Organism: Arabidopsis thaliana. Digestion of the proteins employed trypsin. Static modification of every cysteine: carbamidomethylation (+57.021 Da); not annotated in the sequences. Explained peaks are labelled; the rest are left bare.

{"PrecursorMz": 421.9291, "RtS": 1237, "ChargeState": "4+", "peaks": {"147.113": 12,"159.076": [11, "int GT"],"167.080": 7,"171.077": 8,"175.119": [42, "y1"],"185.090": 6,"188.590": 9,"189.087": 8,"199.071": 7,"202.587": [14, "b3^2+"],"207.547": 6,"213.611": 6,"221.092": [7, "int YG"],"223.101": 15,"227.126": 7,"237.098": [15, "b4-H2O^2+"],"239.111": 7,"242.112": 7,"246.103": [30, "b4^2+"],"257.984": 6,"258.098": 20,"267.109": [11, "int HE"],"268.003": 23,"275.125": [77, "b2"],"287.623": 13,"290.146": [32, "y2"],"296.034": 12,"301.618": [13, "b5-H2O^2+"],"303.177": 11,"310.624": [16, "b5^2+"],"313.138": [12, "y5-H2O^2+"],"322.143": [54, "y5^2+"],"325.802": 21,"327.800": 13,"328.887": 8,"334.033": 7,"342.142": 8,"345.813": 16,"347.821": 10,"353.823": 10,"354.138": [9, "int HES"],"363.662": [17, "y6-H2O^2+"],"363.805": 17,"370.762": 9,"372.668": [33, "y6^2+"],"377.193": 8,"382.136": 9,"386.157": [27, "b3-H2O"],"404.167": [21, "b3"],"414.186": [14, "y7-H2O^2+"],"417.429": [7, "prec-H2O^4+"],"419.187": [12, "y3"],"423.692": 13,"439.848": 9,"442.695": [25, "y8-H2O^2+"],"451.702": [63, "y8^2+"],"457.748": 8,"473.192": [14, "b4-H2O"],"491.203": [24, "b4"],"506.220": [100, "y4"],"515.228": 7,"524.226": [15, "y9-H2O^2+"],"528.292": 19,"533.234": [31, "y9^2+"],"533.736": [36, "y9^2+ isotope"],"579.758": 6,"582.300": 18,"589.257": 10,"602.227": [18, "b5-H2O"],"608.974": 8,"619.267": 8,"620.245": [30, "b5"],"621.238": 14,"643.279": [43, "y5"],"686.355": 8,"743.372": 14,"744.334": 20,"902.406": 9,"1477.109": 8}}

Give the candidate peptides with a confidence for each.
#1 HHESEYGTTHSEDR	almost certain

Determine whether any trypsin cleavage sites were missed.
None present.

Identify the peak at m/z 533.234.
That peak, m/z 533.234, is y9^2+: the last 9 residues (YGTTHSEDR), charge 2+.

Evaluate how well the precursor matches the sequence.
theoretical_mz=421.9291; error=0.0 ppm.